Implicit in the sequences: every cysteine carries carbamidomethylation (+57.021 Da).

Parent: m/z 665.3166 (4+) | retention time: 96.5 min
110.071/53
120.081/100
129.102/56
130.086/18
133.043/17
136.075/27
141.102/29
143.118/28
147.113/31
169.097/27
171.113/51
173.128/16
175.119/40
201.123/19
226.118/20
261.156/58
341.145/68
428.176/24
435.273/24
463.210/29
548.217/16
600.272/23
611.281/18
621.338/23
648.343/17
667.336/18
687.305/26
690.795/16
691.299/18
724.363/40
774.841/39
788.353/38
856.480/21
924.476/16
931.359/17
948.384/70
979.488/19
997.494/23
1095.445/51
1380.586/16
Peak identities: {"imm(H)": 110.071, "imm(F)": 120.081, "y1-H2O": 129.102, "y1-NH3": 130.086, "imm(C(cam))": 133.043, "int PA-CO": 141.102, "a2": 143.118, "y1": 147.113, "int PA": 169.097, "b2": 171.113, "int SI-CO": 173.128, "int SI": 201.123, "int PAG": 226.118, "y2": 261.156, "int PAGD": 341.145, "y4": 463.210, "y5": 600.272, "y6": 687.305, "y12^2": 690.795, "y12^2 iso1": 691.299, "b7": 724.363, "y14^2": 774.841, "y7": 788.353, "b9": 924.476, "y8-NH3": 931.359, "y8": 948.384, "y9": 1095.445, "y12": 1380.586}
Ranked matches:
- LGSSIEHISVSPAGDLFCTSHSDNK, secure
PTMs: only the fixed ones; Molecular formula: C112H176N32O41S; Monoisotopic mass: 2657.2391 Da; Precursor mass error: -0.7 ppm; Intensity explained: 79%; Taxon: Mus musculus; Precursor neutral mass: 2657.237 Da; Residues the ladder does not order: L1-G2, S3-H7, I8-S9, V10-S11, P12-A13, G14-L16, S22-D23

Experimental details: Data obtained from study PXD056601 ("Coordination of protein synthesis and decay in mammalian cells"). Organism of origin: Mus musculus. Digestion of the proteins employed trypsin. MS2 spectra: HCD, acquired on Orbitrap Exploris 480.